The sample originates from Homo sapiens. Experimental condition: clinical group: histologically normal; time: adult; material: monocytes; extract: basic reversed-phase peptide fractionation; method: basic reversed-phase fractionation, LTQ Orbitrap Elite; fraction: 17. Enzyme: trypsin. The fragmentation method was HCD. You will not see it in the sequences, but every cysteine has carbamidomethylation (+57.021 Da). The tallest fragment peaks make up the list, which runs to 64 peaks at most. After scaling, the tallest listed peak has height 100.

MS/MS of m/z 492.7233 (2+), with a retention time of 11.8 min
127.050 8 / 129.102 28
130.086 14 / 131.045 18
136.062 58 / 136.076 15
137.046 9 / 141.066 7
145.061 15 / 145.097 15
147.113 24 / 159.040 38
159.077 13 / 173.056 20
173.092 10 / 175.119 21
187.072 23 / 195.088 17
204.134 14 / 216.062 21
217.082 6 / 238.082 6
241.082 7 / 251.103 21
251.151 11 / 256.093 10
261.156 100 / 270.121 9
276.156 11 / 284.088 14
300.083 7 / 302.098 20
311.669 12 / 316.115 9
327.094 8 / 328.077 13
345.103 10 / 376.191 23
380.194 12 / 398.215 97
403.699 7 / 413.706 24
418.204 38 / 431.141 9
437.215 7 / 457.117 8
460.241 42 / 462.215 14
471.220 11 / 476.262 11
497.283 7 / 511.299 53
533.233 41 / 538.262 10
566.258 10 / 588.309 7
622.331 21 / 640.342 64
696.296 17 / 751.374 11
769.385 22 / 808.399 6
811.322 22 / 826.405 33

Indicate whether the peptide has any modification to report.
Yes. Modification list: carbamylation on the N-terminus and deamidation on N1.

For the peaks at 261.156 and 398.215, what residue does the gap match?
Gap: 137.059 | Match: histidine (H) | Residue mass: 137.059

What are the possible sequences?
[Carbamyl]-N[Deamidated]GEELHGGK
Confidence in the match: 99%

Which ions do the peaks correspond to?
147.113: y1 +K; 204.134: y2 +G; 261.156: y3 +G; 398.215: y4 +H; 511.299: y5 +L; 640.342: y6 +E; 769.385: y7 +E; 826.405: y8 +G; 413.706: y8++; 159.040: b1 +[Carbamyl]-N[Deamidated]; 216.062: b2 +G; 345.103: b3 +E; 129.102: y1-H2O; 130.086: y1-NH3; 622.331: y6-H2O; 311.669: y6-H2O++; 751.374: y7-H2O; 376.191: y7-H2O++; 808.399: y8-H2O; 327.094: b3-H2O; 328.077: b3-NH3; 457.117: b4-NH3; 131.045: a1; 159.077: GE-CO internal; 187.072: GE internal; 195.088: HG internal; 251.151: LH internal; 316.115: GEE internal; 380.194: ELH internal; 437.215: ELHG internal

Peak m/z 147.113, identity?
The identity of the m/z 147.113 peak is y1: the last residue (K), charge 1+.

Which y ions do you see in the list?
y1, y2, y3, y4, y5, y6, y7 and y8.

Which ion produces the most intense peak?
Ion: y3. m/z: 261.156. Corresponds to the last 3 residues (GGK), charge 1+.

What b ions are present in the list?
b1, b2 and b3.